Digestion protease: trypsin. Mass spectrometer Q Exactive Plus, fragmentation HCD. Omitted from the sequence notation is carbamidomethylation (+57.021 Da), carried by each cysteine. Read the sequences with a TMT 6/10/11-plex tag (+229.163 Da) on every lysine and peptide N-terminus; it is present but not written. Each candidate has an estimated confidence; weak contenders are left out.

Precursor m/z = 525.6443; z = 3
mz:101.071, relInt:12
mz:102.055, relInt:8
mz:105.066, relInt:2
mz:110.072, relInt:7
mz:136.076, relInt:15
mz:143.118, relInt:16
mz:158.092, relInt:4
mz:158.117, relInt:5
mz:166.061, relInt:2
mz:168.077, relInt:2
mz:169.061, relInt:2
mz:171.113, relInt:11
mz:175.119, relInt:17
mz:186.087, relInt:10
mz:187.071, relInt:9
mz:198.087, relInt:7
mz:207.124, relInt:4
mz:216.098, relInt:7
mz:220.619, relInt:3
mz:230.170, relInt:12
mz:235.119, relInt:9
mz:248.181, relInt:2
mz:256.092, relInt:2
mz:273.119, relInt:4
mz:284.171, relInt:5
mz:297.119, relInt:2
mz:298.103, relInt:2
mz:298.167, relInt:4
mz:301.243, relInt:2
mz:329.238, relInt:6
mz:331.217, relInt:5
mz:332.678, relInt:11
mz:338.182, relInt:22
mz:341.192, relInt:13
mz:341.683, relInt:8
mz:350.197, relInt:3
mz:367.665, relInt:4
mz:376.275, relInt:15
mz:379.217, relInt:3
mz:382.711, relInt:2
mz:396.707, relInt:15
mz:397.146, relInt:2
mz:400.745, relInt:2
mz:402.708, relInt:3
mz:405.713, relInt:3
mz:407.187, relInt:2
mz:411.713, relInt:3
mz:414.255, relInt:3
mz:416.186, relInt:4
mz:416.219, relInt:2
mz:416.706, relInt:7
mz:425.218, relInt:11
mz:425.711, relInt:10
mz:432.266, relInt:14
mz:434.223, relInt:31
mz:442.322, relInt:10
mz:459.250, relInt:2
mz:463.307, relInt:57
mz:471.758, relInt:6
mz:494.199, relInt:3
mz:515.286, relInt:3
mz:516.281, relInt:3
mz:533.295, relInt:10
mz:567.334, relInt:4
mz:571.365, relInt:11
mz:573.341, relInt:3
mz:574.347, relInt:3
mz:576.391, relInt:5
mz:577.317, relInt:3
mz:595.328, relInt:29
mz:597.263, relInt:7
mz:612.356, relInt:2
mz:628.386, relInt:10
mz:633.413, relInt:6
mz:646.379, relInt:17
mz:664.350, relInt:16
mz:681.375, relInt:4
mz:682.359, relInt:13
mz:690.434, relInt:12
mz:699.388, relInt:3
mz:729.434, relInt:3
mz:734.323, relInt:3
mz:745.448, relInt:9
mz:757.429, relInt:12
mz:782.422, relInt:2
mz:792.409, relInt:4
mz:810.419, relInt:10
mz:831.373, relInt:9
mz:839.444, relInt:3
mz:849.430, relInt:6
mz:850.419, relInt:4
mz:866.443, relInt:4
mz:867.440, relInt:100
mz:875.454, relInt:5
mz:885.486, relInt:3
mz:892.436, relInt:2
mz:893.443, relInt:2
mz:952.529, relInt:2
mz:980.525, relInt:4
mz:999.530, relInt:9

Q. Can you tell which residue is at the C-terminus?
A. That is lysine (K).

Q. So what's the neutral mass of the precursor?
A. 1573.911 Da [(m/z − 1.00728) × 3].

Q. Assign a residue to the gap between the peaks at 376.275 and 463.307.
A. The distance between the peaks is 87.032, which fits the residue mass of serine (S), 87.032.

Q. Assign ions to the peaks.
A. [(376.275, "y1"), (463.307, "y2"), (576.391, "y3"), (633.413, "y4"), (690.434, "y5"), (329.238, "b1"), (442.322, "b2"), (571.365, "b3"), (628.386, "b4"), (757.429, "b5"), (885.486, "b6"), (999.530, "b8"), (400.745, "y6-H2O++"), (301.243, "a1"), (729.434, "a5"), (101.071, "immonium Q"), (102.055, "immonium E"), (230.170, "intact tag")]

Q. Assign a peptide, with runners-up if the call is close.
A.
- VIEGEQGGISK: 0.99

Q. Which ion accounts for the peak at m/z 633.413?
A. The peak at m/z 633.413 belongs to y4, i.e. the last 4 residues (GISK), charge 1+.